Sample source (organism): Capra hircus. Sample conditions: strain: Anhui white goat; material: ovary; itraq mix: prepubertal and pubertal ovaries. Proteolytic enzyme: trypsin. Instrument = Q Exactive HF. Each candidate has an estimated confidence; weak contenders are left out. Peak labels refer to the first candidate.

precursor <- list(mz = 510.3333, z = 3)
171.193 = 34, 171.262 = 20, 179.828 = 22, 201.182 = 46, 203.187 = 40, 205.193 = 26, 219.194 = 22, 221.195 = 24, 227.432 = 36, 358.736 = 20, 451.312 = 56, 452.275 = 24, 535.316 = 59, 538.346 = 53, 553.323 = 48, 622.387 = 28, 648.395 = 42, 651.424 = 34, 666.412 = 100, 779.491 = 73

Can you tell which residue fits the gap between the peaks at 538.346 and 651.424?
The residue mass of leucine or isoleucine (L/I) is 113.084, which matches the gap of 113.078.

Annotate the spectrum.
ion	m/z
y1	451.312
b1	452.275
b2-H2O	535.316
y2	538.346
b2	553.323
b3-H2O	648.395
y3	651.424
b3	666.412
b4	779.491

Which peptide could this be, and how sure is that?
- [iTRAQ8plex]-FTILVLSK[iTRAQ8plex] [0.99]

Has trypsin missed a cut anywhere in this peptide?
No.

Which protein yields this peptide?
Complement C3 (LOC102179374, A0A452ED72), residues 489 to 496 (other genes whose proteins hold it: 4).